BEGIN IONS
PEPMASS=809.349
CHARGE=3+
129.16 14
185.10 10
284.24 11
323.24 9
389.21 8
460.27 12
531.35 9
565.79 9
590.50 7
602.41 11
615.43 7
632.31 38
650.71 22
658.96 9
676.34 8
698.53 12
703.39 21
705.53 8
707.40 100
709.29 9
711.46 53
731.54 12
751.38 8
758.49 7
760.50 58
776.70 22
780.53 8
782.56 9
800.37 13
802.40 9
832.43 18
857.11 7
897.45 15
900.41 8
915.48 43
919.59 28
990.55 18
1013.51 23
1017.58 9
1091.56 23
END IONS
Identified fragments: none
Candidate: no confident match
Neutral mass: 2425.025 Da

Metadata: Sample organism: Homo sapiens. Experimental condition: material: fresh frozen brain tissue; clinical group: glioblastoma multiforme. Instrument: Orbitrap Fusion Lumos. The fragment scans are low resolution (about ±0.5 m/z).